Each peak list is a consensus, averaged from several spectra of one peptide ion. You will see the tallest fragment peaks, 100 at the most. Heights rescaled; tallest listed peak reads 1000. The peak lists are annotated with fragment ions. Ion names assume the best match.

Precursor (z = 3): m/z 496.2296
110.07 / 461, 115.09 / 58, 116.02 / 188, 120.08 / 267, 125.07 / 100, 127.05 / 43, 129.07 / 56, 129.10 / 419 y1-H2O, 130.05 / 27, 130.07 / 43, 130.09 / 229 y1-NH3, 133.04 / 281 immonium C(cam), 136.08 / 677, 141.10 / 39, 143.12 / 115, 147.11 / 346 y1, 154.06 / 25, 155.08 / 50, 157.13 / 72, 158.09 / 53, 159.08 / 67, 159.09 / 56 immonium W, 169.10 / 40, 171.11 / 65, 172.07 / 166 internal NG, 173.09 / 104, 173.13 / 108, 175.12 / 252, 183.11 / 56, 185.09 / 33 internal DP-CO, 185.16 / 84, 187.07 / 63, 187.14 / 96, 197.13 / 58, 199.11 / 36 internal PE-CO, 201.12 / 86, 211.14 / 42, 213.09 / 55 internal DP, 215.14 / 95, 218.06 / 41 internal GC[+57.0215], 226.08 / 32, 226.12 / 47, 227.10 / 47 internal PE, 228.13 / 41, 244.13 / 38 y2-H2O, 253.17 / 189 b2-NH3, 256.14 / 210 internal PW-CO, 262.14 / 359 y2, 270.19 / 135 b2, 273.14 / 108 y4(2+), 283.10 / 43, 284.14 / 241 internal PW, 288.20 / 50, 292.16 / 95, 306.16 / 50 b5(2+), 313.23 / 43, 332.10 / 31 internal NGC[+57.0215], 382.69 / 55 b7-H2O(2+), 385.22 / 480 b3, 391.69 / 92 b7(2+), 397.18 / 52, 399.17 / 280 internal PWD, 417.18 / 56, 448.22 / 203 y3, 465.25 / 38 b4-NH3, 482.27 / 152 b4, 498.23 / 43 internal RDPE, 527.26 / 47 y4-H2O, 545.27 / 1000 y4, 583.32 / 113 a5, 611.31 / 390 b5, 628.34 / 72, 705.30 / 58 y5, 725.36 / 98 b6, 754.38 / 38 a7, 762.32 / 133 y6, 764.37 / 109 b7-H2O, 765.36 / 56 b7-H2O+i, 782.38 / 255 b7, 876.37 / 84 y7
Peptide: LRDPENGC[+57.0215]PWDK (confidence 0.99)
Intensity explained: 63%
Bonds covered: 10 of 11
From protein: Nucleoside triphosphate pyrophosphohydrolase (mazG, P0AEY3)
Protein positions: 14-25
Organism: Escherichia coli
Order not shown by the fragments: L1-R2

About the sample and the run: The biological material was derived from Escherichia coli. Fragmentation | HCD.